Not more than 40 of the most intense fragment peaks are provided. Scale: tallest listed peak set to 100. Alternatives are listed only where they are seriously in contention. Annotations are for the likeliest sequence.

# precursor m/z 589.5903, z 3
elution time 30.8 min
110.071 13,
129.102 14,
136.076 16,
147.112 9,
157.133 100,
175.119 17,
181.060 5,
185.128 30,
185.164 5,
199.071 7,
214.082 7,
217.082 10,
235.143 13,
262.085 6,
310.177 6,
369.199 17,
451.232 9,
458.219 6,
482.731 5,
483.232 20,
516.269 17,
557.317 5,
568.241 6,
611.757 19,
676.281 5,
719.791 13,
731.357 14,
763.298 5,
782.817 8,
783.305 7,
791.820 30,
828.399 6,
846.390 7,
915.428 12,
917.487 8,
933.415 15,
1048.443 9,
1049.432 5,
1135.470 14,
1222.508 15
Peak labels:
y1	175.12
y3	369.20
y4	516.27
y6	731.36
y7	846.39
y8	933.42
y9	1048.44
y10	1135.47
y10^2	568.24
y11	1222.51
y11^2	611.76
y12^2	676.28
y13^2	719.79
y15^2	791.82
b2	185.13
y15-18^2	782.82
y15-17^2	783.31
a2	157.13
int(SE-18)	199.07
int(SE)	217.08
imm(H)	110.07
Hits:
1. ALGSSESSDSDSQFGHR: 99%
Modifications: none
Elemental formula: C70H107N23O31
Calculated monoisotopic mass: 1765.7503 Da
Precursor mass error: -0.7 ppm
Explained intensity: 69%
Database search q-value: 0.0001
Measured neutral mass: 1765.749 Da

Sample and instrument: Taxonomy: Marchantia polymorpha. The sample: run type: fraction series; material: thallus with rhizoids; pooled conditions: Tak-1, Tak-2, Mpfer-1, Mpmri-1; extract: strong cation exchange fractionation; fraction: SCX fraction 7. Protein cleavage by trypsin. Precursors were fragmented using HCD; instrument: Q Exactive Plus.